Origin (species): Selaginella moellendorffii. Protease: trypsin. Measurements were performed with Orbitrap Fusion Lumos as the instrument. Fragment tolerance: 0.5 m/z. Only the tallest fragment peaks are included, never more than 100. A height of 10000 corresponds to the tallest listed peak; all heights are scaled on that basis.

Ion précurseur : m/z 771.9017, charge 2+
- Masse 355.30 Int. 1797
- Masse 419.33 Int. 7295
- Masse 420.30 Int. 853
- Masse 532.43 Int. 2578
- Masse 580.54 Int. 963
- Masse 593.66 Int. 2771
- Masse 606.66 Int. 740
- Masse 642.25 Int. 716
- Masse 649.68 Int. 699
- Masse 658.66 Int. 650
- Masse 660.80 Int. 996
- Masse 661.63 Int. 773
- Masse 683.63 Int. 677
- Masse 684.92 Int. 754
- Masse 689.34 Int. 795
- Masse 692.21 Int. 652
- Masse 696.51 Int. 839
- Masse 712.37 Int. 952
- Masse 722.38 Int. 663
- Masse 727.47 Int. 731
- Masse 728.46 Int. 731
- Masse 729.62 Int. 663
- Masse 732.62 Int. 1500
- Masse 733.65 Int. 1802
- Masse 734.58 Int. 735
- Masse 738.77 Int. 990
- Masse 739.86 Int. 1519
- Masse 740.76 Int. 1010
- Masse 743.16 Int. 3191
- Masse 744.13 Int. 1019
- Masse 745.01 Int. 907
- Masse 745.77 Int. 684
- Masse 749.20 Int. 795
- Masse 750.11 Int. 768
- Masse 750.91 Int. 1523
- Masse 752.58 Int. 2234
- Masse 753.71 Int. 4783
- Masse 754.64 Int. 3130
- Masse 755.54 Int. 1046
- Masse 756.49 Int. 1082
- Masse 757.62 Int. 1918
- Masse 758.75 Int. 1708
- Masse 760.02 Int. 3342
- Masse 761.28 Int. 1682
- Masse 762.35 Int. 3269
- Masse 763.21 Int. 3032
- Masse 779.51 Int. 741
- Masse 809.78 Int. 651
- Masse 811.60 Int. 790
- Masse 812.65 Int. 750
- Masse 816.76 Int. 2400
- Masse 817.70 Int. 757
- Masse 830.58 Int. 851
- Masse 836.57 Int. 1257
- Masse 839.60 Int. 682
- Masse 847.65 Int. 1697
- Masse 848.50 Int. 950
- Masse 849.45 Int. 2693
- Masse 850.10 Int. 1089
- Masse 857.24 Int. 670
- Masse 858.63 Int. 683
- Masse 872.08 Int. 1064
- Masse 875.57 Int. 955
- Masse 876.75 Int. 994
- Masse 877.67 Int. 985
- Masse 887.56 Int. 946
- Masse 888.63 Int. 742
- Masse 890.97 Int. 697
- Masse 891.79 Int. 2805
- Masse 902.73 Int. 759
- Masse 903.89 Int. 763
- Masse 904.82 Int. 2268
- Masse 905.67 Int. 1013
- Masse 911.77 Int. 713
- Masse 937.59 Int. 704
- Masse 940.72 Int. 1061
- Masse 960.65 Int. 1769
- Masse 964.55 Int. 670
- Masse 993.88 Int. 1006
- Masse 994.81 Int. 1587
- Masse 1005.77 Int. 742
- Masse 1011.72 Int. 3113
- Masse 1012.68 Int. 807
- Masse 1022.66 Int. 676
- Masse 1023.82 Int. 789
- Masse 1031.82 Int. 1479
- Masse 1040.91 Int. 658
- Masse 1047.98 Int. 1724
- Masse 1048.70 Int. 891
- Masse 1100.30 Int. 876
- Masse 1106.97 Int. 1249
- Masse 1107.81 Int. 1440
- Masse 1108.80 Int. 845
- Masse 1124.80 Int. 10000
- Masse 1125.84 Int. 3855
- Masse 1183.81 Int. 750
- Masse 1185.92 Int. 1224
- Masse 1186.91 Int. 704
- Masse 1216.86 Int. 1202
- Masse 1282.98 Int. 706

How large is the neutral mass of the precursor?
Neutral mass = 2 × (m/z − 1.00728) = 1541.789 Da.

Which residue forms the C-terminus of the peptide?
Arginine (R)

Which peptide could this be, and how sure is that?
#1 GVAVNAALDEALPM(ox)R | 99%

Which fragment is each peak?
y3 = 419.33; y4 = 532.43; y6 = 732.62; y7 = 847.65; y8 = 960.65; y9 = 1031.82; y11 = 1216.86; y12^2+ = 658.66; b8 = 696.51; b9 = 811.60; b10 = 940.72; b11 = 1011.72; b12 = 1124.80; b12-NH3 = 1107.81; y3 isotope = 420.30; y7 isotope = 848.50; b11 isotope = 1012.68; b12-NH3 isotope = 1108.80; b12 isotope = 1125.84

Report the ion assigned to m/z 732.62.
m/z 732.62: y6, the last 6 residues (EALPMR), charge 1+.

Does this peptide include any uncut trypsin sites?
Missed cleavages: none.

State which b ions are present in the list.
b8, b9, b10, b11 and b12.